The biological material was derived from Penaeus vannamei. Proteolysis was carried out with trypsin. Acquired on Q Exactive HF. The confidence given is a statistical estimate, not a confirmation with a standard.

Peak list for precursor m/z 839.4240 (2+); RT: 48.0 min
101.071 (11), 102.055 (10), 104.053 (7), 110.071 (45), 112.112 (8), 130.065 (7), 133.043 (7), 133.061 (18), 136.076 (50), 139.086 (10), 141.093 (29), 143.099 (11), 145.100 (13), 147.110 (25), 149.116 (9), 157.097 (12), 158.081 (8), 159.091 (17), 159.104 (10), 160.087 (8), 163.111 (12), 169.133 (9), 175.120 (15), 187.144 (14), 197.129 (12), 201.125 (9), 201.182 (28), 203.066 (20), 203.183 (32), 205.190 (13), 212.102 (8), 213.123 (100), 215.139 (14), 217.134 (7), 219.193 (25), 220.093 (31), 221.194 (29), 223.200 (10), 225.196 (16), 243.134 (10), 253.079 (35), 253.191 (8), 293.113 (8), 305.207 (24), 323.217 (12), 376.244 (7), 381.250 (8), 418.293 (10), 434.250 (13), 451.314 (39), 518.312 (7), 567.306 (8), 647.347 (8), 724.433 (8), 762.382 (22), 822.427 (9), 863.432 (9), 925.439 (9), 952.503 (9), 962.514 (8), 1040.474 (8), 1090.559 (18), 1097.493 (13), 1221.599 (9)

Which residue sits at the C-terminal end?
P (proline).

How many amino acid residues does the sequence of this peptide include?
12 residues in total.

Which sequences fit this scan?
[iTRAQ8plex]-EAEQTVQMPFPP - 99%

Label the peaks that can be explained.
101.071 imm Q, 102.055 imm E, 104.053 imm M, 213.123 y2+, 434.250 b1+, 762.382 b4+, 863.432 b5+, 962.514 b6+, 1090.559 b7+, 1221.599 b8+

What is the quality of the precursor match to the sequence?
The computed m/z is 839.4266; the error is therefore -3.1 ppm.

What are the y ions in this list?
y2.

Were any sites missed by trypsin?
Missed cleavages: none.

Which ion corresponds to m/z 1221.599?
You are looking at b8+ at m/z 1221.599, which corresponds to the first 8 residues (EAEQTVQM), charge 1+.